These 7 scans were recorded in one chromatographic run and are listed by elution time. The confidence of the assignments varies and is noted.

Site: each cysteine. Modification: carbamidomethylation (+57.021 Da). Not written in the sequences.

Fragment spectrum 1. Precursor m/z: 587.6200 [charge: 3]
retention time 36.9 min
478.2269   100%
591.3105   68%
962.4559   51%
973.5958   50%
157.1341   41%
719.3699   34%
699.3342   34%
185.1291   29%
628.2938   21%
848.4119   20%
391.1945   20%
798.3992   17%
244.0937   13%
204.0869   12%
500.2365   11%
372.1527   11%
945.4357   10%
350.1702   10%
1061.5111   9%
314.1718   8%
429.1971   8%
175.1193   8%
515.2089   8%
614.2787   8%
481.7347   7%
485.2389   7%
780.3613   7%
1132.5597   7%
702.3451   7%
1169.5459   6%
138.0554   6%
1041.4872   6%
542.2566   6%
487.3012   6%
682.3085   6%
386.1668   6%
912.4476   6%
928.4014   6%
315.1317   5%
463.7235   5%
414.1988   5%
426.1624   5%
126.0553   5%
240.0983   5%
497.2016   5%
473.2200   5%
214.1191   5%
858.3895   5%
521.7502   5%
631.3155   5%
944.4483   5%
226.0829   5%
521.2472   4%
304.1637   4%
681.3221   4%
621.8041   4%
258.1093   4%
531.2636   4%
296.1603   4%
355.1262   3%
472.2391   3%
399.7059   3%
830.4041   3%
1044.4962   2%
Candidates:
* ALEDAQAVNEQLSSER with an M+1 precursor (prob. 90%)
Monoisotopic mass: 1758.8384 Da
Explained intensity: 79%
Bond coverage: 14 of 15
Marked peaks:
- 175.1193: y1
- 304.1637: y2
- 391.1945: y3
- 478.2269: y4
- 591.3105: y5
- 296.1603: y5²⁺
- 719.3699: y6
- 848.4119: y7
- 962.4559: y8
- 481.7347: y8²⁺
- 531.2636: y9²⁺
- 1132.5597: y10
- 185.1291: b2
- 314.1718: b3
- 429.1971: b4
- 500.2365: b5
- 628.2938: b6
- 699.3342: b7
- 798.3992: b8
- 912.4476: b9
- 1041.4872: b10
- 1169.5459: b11
- 702.3451: y6-NH3
- 830.4041: y7-H2O
- 944.4483: y8-H2O
- 945.4357: y8-NH3
- 473.2200: y8-NH3²⁺
- 1044.4962: y9-NH3
- 621.8041: y11-H2O²⁺
- 681.3221: b7-H2O
- 682.3085: b7-NH3
- 157.1341: a2
- 472.2391: a5
- 214.1191: int(VN)
- 226.0829: int(NE-H2O)
- 240.0983: int(EQ-H2O)
- 244.0937: int(NE)
- 258.1093: int(EQ)
- 315.1317: int(DAQ)
- 372.1527: int(NEQ)
- 386.1668: int(DAQA)
- 414.1988: int(AVNE)
- 485.2389: int(NEQL)

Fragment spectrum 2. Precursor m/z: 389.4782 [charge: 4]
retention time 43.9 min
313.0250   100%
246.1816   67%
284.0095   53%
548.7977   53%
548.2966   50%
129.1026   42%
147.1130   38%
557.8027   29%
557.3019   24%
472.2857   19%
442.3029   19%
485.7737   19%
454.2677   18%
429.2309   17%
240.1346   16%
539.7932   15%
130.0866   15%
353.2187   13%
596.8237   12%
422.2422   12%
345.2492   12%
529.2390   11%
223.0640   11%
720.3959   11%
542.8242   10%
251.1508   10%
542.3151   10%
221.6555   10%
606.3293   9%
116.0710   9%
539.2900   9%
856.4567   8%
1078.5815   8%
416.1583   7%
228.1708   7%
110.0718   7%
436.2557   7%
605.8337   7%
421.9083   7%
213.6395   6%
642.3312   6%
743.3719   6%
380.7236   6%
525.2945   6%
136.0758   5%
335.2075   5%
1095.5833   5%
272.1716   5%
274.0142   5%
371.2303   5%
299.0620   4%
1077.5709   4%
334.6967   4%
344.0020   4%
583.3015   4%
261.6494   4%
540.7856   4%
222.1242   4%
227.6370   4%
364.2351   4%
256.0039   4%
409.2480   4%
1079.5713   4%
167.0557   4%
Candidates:
* EKLTLLHYDPVVK (prob. 99%)
Monoisotopic mass: 1553.8817 Da
Precursor mass error: +1.3 ppm
Explained intensity: 60%
Bond coverage: 9 of 12
Marked peaks:
- 147.1130: y1
- 246.1816: y2
- 345.2492: y3
- 442.3029: y4
- 221.6555: y4²⁺
- 720.3959: y6
- 429.2309: y7²⁺
- 485.7737: y8²⁺
- 542.3151: y9²⁺
- 371.2303: b3
- 557.3019: b9²⁺
- 605.8337: b10²⁺
- 129.1026: y1-H2O
- 130.0866: y1-NH3
- 228.1708: y2-H2O
- 240.1346: b2-H2O
- 353.2187: b3-H2O
- 454.2677: b4-H2O
- 227.6370: b4-H2O²⁺
- 409.2480: b7-H2O²⁺
- 1095.5833: b9-H2O
- 548.2966: b9-H2O²⁺
- 596.8237: b10-H2O²⁺
- 251.1508: int(LH)
- 364.2351: int(LLH)
- 416.1583: int(HYD)
- 529.2390: int(LHYD)
- 110.0718: immonium H
- 136.0758: immonium Y
- 548.7977: b9-H2O²⁺ iso1
- 557.8027: b9²⁺ iso1

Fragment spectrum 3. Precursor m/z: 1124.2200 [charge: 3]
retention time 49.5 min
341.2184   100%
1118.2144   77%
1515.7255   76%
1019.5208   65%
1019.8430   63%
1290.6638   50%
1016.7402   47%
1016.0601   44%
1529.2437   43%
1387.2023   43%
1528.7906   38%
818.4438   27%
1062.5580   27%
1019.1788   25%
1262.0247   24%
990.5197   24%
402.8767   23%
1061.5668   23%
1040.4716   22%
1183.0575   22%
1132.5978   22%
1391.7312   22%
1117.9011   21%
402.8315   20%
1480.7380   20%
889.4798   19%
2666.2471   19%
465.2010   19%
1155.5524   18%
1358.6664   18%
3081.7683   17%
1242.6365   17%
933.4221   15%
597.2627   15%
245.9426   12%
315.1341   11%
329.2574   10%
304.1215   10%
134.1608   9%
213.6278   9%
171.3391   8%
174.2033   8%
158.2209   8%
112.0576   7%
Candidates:
* GEGAPGQPAEDSVKQEGLDLTGTAATATSFAAPPK with an M+1 precursor (prob. 90%)
Monoisotopic mass: 3368.6372 Da
Explained intensity: 38%
Bond coverage: 11 of 34
Marked peaks:
- 341.2184: y3
- 818.4438: y8
- 889.4798: y9
- 990.5197: y10
- 1061.5668: y11
- 1132.5978: y12
- 1290.6638: y14
- 1391.7312: y15
- 1387.2023: y28²⁺
- 315.1341: b4
- 597.2627: b7
- 933.4221: b19²⁺
- 1117.9011: p-H2O³⁺
- 1118.2144: p-NH3³⁺

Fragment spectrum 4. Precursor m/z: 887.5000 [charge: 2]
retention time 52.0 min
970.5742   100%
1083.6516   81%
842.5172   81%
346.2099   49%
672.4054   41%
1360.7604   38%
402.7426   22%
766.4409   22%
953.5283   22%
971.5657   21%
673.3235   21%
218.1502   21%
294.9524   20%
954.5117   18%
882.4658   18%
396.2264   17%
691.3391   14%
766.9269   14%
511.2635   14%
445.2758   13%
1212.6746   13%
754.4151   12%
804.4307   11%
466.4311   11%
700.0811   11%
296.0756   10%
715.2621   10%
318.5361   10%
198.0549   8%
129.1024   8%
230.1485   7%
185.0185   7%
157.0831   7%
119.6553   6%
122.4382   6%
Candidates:
* (+43.01)-EIKNYIQGINLVQAK (prob. 75%)
* EIK(+43.01)NYIQGINLVQAK (prob. 25%)
Marked peaks for the leading candidate:
- 218.1502: y2
- 346.2099: y3
- 445.2758: y4
- 672.4054: y6
- 842.5172: y8
- 970.5742: y9
- 1083.6516: y10
- 1360.7604: y12
- 691.3391: b5
- 804.4307: b6
- 129.1024: y1-H2O
- 953.5283: y9-NH3
- 396.2264: b3-H2O
- 673.3235: b5-H2O

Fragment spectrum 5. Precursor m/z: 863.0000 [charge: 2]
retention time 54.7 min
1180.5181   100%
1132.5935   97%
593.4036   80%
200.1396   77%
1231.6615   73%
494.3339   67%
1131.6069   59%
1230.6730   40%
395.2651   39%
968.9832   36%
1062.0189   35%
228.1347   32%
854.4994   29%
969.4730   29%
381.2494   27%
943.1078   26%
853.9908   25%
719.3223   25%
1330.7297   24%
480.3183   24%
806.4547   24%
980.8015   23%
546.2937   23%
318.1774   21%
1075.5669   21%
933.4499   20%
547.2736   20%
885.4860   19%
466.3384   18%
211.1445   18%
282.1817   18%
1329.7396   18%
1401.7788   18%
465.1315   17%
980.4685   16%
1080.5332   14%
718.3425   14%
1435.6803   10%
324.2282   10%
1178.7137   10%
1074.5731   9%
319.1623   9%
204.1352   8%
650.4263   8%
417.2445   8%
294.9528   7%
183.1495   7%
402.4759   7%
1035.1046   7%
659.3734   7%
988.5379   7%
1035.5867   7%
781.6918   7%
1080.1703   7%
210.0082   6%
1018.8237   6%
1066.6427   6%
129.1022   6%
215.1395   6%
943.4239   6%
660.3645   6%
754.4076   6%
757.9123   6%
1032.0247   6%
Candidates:
* LPLAVVGSN(+0.98)TIIEVNGK (prob. 75%)
* LPLAVVGSNTIIEVN(+0.98)GK (prob. 15%)
Marked peaks for the leading candidate:
- 204.1352: y2
- 318.1774: y3
- 417.2445: y4
- 546.2937: y5
- 659.3734: y6
- 988.5379: y9
- 1075.5669: y10
- 1132.5935: y11
- 1231.6615: y12
- 1330.7297: y13
- 1401.7788: y14
- 757.9123: y15²⁺
- 806.4547: y16²⁺
- 211.1445: b2
- 324.2282: b3
- 395.2651: b4
- 494.3339: b5
- 593.4036: b6
- 650.4263: b7
- 129.1022: y1-H2O
- 183.1495: a2
- 466.3384: a5
- 853.9908: p-H2O²⁺
- 215.1395: int(TI)
- 282.1817: int(PLA)
- 381.2494: int(PLAV)
- 480.3183: int(PLAVV)
- 854.4994: p-H2O²⁺ iso1

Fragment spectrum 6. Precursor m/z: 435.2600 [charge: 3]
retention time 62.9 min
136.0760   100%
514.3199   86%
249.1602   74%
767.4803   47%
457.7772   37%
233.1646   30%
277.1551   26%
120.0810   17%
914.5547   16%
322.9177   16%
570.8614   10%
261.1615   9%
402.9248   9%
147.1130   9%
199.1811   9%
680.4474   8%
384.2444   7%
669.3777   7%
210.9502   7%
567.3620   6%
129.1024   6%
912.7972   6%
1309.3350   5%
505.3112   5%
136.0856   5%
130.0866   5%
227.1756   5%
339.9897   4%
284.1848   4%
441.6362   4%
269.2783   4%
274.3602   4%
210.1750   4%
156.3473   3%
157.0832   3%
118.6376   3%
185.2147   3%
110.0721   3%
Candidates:
* YLLFSLHAIVK (prob. 90%)
Monoisotopic mass: 1302.7700 Da
Precursor mass error: -9.1 ppm
Explained intensity: 86%
Bond coverage: 7 of 10
Marked peaks:
- 147.1130: y1
- 567.3620: y5
- 284.1848: y5²⁺
- 680.4474: y6
- 767.4803: y7
- 384.2444: y7²⁺
- 914.5547: y8
- 457.7772: y8²⁺
- 514.3199: y9²⁺
- 570.8614: y10²⁺
- 277.1551: b2
- 129.1024: y1-H2O
- 130.0866: y1-NH3
- 505.3112: y9-H2O²⁺
- 249.1602: a2
- 199.1811: int(LL-CO)
- 227.1756: int(LL)
- 233.1646: int(LF-CO)
- 261.1615: int(LF)
- 110.0721: immonium H
- 120.0810: immonium F
- 136.0760: immonium Y

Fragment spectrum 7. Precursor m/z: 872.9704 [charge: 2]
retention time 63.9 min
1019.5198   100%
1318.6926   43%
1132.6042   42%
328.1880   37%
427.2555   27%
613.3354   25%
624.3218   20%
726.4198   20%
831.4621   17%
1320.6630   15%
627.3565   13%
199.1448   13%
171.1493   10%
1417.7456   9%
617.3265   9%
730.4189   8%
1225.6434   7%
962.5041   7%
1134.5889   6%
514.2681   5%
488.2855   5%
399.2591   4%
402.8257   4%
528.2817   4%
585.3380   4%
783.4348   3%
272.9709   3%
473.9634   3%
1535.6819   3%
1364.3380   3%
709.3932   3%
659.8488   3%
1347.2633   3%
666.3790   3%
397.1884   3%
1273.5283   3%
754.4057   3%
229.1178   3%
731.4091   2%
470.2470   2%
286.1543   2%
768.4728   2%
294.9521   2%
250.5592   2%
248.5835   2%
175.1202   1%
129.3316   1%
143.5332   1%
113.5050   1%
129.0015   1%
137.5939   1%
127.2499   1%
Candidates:
* VVEVWIGMTIEELAR (prob. 99%)
Monoisotopic mass: 1743.9229 Da
Precursor mass error: +1.9 ppm
Explained intensity: 78%
Bond coverage: 11 of 14
Marked peaks:
- 175.1202: y1
- 488.2855: y4
- 617.3265: y5
- 730.4189: y6
- 831.4621: y7
- 962.5041: y8
- 1019.5198: y9
- 1132.6042: y10
- 1318.6926: y11
- 659.8488: y11²⁺
- 1417.7456: y12
- 199.1448: b2
- 328.1880: b3
- 427.2555: b4
- 613.3354: b5
- 726.4198: b6
- 783.4348: b7
- 171.1493: a2
- 399.2591: a4
- 585.3380: a5
- 229.1178: int(VE)
- 286.1543: int(VW)
- 514.2681: int(VEVW)
- 528.2817: int(EVWI)

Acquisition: The sample comes from Homo sapiens. Proteins were proteolysed with trypsin. For these spectra the fragmentation method was HCD.